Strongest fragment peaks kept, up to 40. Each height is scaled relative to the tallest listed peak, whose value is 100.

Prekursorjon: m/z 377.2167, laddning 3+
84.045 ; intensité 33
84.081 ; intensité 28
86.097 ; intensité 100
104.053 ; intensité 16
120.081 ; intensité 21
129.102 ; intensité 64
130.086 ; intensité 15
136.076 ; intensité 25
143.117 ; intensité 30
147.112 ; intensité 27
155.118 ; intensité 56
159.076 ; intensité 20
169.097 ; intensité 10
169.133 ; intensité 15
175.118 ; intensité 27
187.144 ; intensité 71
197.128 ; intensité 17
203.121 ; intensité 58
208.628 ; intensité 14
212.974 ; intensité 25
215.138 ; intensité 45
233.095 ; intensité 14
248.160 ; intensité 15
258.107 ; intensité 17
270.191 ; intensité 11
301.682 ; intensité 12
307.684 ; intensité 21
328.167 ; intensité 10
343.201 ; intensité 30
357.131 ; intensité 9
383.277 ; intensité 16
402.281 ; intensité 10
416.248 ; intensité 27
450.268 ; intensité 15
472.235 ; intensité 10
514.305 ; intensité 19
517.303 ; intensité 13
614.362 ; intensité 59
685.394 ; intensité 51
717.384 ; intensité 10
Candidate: VMTIAPDKVR
Match confidence: 0.99
Other contenders: none
PTMs: none | Elemental formula: C49H88N14O14S | Calculated mass: 1128.6325 Da | Precursor error: -3.8 ppm | Explained intensity: 39% | Bonds covered: 6 of 9 | Organism: Bos taurus | Order not shown by the fragments: V1-M2, T3-I4, K8-V9
Ion assignments: y1 (175.118); y3 (402.281); y4 (517.303); y5 (614.362); y5++ (307.684); y6 (685.394); y6++ (343.201); y8++ (450.268); a2 (203.121); imm K-NH3 (84.081); imm L/I (86.097); imm M (104.053)

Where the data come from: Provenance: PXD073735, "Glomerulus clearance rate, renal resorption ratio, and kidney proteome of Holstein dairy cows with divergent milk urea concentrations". Sample organism: Bos taurus. Digestion of the proteins employed trypsin. The experiment used Q Exactive HF as its mass spectrometer.